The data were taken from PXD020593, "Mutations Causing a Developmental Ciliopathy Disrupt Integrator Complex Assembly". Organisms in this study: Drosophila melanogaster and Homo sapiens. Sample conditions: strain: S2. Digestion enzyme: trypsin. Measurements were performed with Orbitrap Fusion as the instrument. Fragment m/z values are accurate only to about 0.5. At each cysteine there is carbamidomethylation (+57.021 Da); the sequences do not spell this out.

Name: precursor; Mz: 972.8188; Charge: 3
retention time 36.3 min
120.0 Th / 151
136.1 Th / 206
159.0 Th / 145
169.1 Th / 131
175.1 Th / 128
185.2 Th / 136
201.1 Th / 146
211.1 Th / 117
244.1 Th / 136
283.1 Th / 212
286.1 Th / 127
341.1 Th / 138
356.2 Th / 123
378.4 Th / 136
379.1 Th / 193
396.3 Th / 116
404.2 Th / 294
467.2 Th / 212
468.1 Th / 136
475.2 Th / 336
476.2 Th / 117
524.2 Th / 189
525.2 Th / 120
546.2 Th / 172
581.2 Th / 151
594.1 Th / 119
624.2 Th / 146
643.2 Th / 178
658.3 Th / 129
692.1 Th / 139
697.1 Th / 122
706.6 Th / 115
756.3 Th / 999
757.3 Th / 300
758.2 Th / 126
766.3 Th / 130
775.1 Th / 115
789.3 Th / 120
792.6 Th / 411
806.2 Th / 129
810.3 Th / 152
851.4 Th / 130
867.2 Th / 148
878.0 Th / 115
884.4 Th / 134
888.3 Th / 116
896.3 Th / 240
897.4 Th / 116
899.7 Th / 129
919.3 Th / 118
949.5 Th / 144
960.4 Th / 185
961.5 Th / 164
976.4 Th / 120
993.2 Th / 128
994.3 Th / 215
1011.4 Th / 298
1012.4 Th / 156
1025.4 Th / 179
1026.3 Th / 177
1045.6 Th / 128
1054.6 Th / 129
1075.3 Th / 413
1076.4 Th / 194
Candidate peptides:
* WFTDFLGPPSGQPAGGLIDGM[+15.9949]PLAATQR	very likely
Chemical formula: C132H198N34O39S
Precursor mass error: +2.4 ppm
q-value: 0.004
Source protein: Paired amphipathic helix protein Sin3a (Sin3A, A0A0B4K765)
Residues: 975-1002
Observed mass: 2915.435 Da
Fragment ions: {"756.3": "y7", "1075.3": "y10", "792.6": "y16++", "475.2": "y4", "757.3": "y7 M+1", "404.2": "y3", "1076.4": "y10 M+1", "960.4": "y9", "1025.4": "y21++", "546.2": "y5", "810.3": "b6", "120.0": "imm F", "159.0": "imm W", "175.1": "y1", "697.1": "b5", "476.2": "y4 M+1"}